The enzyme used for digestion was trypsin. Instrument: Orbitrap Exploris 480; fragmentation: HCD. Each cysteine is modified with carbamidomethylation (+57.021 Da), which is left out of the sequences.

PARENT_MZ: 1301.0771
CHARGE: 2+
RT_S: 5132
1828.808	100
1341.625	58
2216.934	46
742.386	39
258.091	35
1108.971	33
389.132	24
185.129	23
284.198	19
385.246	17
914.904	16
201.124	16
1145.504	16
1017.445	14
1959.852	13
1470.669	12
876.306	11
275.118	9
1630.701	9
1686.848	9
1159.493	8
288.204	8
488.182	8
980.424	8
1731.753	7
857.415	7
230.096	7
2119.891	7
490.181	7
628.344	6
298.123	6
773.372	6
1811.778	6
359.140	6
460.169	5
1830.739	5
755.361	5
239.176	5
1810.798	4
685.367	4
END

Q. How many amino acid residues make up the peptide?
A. Its length is 23 residues.

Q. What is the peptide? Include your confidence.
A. ALVTPCMPTCEPVQCDGGPNELR (0.90)

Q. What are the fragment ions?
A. [(1828.808, "y16"), (1341.625, "y12"), (2216.934, "y19"), (742.386, "y7"), (258.091, "internal PC"), (1108.971, "y19 2+"), (389.132, "internal PCM"), (185.129, "b2"), (284.198, "b3"), (385.246, "b4"), (914.904, "y16 2+"), (201.124, "internal VT"), (1145.504, "y10"), (1017.445, "y9"), (1959.852, "y17"), (1470.669, "y13"), (1630.701, "y14"), (1159.493, "y20 2+"), (288.204, "y2"), (488.182, "internal PTCE"), (980.424, "y17 2+"), (1731.753, "y15"), (857.415, "y8"), (230.096, "internal PC-CO"), (2119.891, "y18"), (490.181, "internal TPCM"), (628.344, "y5"), (773.372, "b7"), (1811.778, "y16-NH3"), (359.140, "internal TPC"), (755.361, "b7-H2O"), (1810.798, "y16-H2O"), (685.367, "y6")]

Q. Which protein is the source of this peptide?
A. Uncharacterized protein (A0A8R2AQ50), residues 606 to 628.

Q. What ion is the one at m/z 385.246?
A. For m/z 385.246, the assignment is b4: the first 4 residues (ALVT), charge 1+.